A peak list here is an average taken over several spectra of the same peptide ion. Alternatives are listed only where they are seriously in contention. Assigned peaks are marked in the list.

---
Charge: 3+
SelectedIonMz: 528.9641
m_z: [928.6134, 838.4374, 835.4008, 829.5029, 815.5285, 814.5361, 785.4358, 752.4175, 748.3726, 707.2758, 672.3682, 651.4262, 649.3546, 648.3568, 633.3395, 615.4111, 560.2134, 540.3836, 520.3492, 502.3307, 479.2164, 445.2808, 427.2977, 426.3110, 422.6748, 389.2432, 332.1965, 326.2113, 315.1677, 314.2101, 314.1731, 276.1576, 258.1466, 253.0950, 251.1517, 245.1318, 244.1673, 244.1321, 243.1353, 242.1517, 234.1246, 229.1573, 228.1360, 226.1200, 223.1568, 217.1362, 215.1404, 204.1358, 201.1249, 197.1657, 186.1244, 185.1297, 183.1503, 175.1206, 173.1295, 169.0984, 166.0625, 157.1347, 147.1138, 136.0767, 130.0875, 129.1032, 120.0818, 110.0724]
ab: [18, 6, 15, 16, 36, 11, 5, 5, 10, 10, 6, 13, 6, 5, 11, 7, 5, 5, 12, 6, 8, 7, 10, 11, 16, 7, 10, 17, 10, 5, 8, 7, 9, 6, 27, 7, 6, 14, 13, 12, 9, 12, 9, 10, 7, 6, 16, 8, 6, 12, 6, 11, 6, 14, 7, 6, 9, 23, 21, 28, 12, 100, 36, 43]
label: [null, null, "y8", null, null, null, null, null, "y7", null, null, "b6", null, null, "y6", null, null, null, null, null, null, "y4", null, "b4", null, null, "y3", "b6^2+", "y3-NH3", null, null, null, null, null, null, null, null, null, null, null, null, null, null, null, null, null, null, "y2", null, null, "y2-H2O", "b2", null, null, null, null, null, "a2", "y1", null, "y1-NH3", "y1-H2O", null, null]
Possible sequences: {"ALKLPQVSDGMIQGK": 0.99}
Modified residues: none
Formula: C69H121N19O21S
Calculated mass: 1583.8705 Da
Share of listed intensity explained: 34%
Backbone bonds with an ion: 10 of 14
Protein: Probable multidrug ABC transporter ATP-binding protein YbhF (ybhF, P0A9U1)
Location: 249-263
Taxon: Escherichia coli
Stretches of unproven order: A1-L2, K3-L4, P5-Q6, G10-M11

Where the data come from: This one is from Escherichia coli. These are HCD spectra.